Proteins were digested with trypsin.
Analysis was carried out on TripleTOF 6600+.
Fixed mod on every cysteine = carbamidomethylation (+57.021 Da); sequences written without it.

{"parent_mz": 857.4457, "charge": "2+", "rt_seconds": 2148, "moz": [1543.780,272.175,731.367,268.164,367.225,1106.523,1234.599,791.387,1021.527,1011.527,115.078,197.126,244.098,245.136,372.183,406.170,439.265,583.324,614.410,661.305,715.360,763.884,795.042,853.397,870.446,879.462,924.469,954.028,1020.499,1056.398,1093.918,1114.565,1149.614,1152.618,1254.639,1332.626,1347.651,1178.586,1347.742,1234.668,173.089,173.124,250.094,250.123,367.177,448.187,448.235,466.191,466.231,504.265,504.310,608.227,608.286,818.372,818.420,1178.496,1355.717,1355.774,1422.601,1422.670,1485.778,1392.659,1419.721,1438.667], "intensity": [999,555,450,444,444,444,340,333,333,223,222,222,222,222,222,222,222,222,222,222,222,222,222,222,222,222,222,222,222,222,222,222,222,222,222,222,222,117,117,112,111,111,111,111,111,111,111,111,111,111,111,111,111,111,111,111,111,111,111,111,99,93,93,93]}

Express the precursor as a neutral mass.
From (m/z − 1.00728) × 2 we get 1712.877 Da.

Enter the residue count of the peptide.
The peptide has 14 residues.

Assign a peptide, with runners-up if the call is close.
GLPVLQNFNWCIPR (confidence 0.99)

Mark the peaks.
268.164  b3
272.175  y2
608.227  int FNWC
715.360  y11-NH3²⁺
731.367  y5
763.884  y12-NH3²⁺
1106.523  y8
1234.599  y9
1347.651  y10
1543.780  y12